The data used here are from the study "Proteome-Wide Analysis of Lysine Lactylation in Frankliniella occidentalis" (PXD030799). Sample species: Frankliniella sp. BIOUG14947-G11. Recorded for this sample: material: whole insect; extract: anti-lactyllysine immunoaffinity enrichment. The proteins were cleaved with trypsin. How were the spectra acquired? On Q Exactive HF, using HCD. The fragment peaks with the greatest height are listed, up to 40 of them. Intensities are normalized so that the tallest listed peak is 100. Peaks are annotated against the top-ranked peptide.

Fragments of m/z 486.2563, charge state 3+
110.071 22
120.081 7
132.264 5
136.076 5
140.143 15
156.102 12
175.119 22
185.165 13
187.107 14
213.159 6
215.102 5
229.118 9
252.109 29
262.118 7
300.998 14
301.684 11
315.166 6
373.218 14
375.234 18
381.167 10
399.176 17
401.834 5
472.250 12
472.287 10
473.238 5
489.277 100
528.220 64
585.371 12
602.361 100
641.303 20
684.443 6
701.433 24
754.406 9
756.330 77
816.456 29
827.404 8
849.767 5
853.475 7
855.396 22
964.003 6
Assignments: imm(H) = 110.071, imm(F) = 120.081, y1 = 175.119, int VL-CO = 185.165, int DV-CO = 187.107, int VL = 213.159, int DV = 215.102, int ID = 229.118, b2 = 252.109, int NF = 262.118, y4 2+ = 301.684, int NK[Lactyl] = 315.166, y2 = 375.234, b3-H2O = 381.167, b3 = 399.176, y3-NH3 = 472.250, y3 = 489.277, b4 = 528.220, y4 = 602.361, b5 = 641.303, y5 = 701.433, b6 = 756.330, y6 = 816.456, a7 = 827.404, b7 = 855.396
Best candidate: HNFEIDVLNK[Lactyl]R, good, 90%
Mods: lactylation on K10 | Calculated mass: 1455.7470 Da | Matched intensity: 83% | Backbone bonds with an ion: 9 of 10 | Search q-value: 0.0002